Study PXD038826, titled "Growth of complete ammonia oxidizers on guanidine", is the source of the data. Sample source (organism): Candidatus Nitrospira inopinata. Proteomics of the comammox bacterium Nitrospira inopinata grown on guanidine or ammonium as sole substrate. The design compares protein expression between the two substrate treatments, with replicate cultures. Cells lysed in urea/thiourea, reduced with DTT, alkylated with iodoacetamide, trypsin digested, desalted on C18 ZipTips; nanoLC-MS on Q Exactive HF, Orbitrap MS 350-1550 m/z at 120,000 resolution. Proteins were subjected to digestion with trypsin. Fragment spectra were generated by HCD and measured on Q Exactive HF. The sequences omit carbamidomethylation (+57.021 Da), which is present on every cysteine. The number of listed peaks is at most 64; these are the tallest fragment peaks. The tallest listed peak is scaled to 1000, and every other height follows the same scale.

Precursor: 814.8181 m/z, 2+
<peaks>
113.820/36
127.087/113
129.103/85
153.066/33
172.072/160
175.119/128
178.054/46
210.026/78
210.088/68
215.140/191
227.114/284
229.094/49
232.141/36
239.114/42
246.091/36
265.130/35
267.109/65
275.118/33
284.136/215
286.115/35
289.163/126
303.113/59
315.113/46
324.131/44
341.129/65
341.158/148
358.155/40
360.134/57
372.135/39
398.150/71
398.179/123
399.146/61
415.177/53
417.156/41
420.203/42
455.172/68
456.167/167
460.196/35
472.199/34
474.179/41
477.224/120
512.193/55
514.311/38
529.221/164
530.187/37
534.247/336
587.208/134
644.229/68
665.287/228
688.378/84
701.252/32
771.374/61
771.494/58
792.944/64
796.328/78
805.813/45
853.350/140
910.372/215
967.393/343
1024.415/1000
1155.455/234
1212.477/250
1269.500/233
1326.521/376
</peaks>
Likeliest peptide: GGGMGGGMGGGGMMGGMGGR (high)
Formula: C59H101N23O21S5; Error: +4.3 ppm; Bonds covered: 17 of 19; Protein match: Periplasmic heavy metal sensor (NITINOP_0627, A0A0S4KVF5); Species: Candidatus Nitrospira; Measured neutral mass: 1627.622 Da
Assigned peaks:
* 175.119 = y1
* 232.141 = y2
* 289.163 = y3
* 420.203 = y4
* 477.224 = y5
* 534.247 = y6
* 665.287 = y7
* 796.328 = y8
* 853.350 = y9
* 910.372 = y10
* 967.393 = y11
* 1024.415 = y12
* 1155.455 = y13
* 1212.477 = y14
* 1269.500 = y15
* 1326.521 = y16
* 172.072 = b3
* 303.113 = b4
* 360.134 = b5
* 417.156 = b6
* 474.179 = b7
* 460.196 = y5-17
* 399.146 = b6-18
* 456.167 = b7-18
* 587.208 = b8-18
* 644.229 = b9-18
* 701.252 = b10-18
* 275.118 = a4
* 805.813 = parent-18^2
* 229.094 = int(GGGG)
* 246.091 = int(GGM)